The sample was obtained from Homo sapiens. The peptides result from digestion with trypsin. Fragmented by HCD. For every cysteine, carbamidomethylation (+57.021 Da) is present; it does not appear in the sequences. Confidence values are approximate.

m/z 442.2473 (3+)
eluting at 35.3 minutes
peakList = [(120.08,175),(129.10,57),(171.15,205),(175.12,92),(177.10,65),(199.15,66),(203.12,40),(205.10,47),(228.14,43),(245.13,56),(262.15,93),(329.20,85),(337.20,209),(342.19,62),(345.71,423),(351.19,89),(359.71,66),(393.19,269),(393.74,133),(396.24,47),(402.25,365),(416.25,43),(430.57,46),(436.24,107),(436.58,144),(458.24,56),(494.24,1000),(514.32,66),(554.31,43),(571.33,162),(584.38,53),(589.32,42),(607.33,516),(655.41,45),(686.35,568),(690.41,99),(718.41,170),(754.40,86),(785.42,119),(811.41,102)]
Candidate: RKTQGFLTMSR
Confidence: near certain
Other contenders: none close
Modified residues: none; Calculated monoisotopic mass: 1323.7081 Da; Observed mass: 1323.720 Da
Peak annotations:
* 175.12 = y1
* 262.15 = y2
* 393.19 = y3
* 494.24 = y4
* 607.33 = y5
* 754.40 = y6
* 811.41 = y7
* 514.32 = b4
* 571.33 = b5
* 718.41 = b6
* 359.71 = b6 2+
* 416.25 = b7 2+
* 245.13 = y2-NH3
* 589.32 = y5-H2O
* 554.31 = b5-NH3
* 351.19 = b6-NH3 2+
* 690.41 = a6
* 436.24 = prec-H2O 3+
* 177.10 = internal GF-CO
* 205.10 = internal GF
* 120.08 = immonium F
* 436.58 = prec-H2O 3+ isotope